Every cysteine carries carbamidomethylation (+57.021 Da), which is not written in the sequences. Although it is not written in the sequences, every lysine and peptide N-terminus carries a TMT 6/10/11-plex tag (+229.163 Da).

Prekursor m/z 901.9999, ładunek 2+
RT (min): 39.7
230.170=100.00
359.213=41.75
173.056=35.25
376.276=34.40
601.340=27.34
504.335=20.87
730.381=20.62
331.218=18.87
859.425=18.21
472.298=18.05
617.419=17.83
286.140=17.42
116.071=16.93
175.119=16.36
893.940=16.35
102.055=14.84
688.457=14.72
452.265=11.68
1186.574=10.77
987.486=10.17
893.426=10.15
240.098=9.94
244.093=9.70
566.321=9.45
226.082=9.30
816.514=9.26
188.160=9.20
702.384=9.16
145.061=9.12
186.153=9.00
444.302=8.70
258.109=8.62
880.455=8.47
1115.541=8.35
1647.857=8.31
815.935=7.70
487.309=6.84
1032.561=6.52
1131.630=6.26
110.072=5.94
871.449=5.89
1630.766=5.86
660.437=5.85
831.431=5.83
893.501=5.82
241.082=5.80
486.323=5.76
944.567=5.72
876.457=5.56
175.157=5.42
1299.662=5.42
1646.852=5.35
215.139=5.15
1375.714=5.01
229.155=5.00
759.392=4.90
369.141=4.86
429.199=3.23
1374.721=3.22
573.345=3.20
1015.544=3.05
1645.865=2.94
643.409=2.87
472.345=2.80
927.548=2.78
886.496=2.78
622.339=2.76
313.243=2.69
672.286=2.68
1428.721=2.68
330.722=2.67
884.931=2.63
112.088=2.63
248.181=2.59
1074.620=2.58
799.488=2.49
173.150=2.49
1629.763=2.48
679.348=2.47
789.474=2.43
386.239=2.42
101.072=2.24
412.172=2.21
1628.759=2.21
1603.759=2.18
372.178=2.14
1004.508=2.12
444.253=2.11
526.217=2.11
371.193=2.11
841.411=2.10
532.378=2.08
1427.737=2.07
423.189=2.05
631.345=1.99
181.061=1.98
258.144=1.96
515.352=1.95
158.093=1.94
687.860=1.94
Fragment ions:
376.276 y(1) +K
504.335 y(2) +Q
617.419 y(3) +L
688.457 y(4) +A
816.514 y(5) +Q
944.567 y(6) +Q
359.213 b(1) +Q[Deamidated]
472.298 b(2) +L
601.340 b(3) +E
730.381 b(4) +E
859.425 b(5) +E
987.486 b(6) +Q
1115.541 b(7) +Q
1186.574 b(8) +A
1299.662 b(9) +L
486.323 y(2)-H2O
487.309 y(2)-NH3
799.488 y(5)-NH3
927.548 y(6)-NH3
841.411 b(5)-H2O
331.218 a(1)
444.302 a(2)
573.345 a(3)
702.384 a(4)
831.431 a(5)
372.178 int(LEE)
101.072 immonium Q
102.055 immonium E
230.170 tag ion
Peptide call: Q[Deamidated]LEEEQQALQK
Assignment confidence: secure
Mods: deamidation on Q1; Monoisotopic mass: 1801.9827 Da; Cleavages seen: 10 of 10; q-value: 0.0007; Organism: Mus musculus; Precursor neutral mass: 1801.985 Da

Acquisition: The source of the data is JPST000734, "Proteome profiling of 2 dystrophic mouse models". Sample: Mus musculus. Sample conditions: strain: C57BL/6 background; material: tibialis anterior muscle; health: mixed: healthy and Duchenne muscular dystrophy models; time: 16 weeks of age; multiplexed genotypes: wild type, mdx, mdx52 (3 mice each); fraction: IEF fraction 22. The enzyme used for digestion was trypsin. Fragmentation was carried out by HCD, with Q Exactive as the instrument.